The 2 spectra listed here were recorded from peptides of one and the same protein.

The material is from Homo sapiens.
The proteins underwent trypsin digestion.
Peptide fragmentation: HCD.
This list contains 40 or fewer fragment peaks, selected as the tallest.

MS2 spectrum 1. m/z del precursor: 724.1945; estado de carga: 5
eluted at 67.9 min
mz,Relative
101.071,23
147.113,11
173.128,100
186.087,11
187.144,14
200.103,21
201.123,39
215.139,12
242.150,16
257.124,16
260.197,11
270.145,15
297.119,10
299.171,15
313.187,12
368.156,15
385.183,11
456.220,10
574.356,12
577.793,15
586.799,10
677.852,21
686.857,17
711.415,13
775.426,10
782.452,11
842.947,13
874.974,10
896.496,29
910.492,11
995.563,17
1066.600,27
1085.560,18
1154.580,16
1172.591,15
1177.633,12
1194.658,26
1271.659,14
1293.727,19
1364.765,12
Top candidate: SLEDALRQTASVTLQAIAAQNAAVQAVNAHSNILK
Estimated probability: 99%
Not ruled out: n/a
Peak labels:
- 147.11: y1
- 260.20: y2
- 187.14: y3++
- 574.36: y5
- 711.42: y6
- 782.45: y7
- 896.50: y8
- 995.56: y9
- 1066.60: y10
- 1194.66: y11
- 1293.73: y12
- 1364.77: y13
- 775.43: y15++
- 874.97: y17++
- 910.49: y18++
- 201.12: b2
- 1085.56: b10
- 1172.59: b11
- 586.80: b11++
- 1271.66: b12
- 686.86: b13++
- 842.95: b16++
- 1177.63: y11-NH3
- 1154.58: b11-H2O
- 577.79: b11-H2O++
- 677.85: b13-H2O++
- 173.13: a2
- 186.09: int. NA
- 200.10: int. QA
- 215.14: int. TL
- 242.15: int. LQ
- 257.12: int. NAA
- 299.17: int. AVQ
- 313.19: int. LQA
- 385.18: int. AAQN
- 101.07: imm. Q

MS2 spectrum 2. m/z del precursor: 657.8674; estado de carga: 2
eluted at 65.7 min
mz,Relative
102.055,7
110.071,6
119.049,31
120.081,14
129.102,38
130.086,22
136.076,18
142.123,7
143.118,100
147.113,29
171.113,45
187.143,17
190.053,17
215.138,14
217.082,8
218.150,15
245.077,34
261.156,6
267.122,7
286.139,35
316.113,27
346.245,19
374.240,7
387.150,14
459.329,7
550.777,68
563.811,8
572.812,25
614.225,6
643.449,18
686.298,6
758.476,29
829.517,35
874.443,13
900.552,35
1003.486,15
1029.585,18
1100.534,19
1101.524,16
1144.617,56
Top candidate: AVDEAADALLKAK
Estimated probability: 99%
Not ruled out: n/a
Peak labels:
- 147.11: y1
- 218.15: y2
- 346.25: y3
- 459.33: y4
- 643.45: y6
- 758.48: y7
- 829.52: y8
- 900.55: y9
- 1029.59: y10
- 1144.62: y11
- 572.81: y11++
- 171.11: b2
- 286.14: b3
- 129.10: y1-H2O
- 130.09: y1-NH3
- 563.81: y11-H2O++
- 143.12: a2
- 217.08: int. DE-CO
- 245.08: int. DE
- 316.11: int. DEA
- 387.15: int. DEAA
- 102.06: imm. E

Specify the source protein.
MICOS complex subunit MIC60 (IMMT, Q16891).

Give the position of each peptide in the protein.
SLEDALRQTASVTLQAIAAQNAAVQAVNAHSNILK (223-257), AVDEAADALLKAK (287-299).

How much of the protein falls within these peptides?
Coverage: 48 of 758 residues, 6%.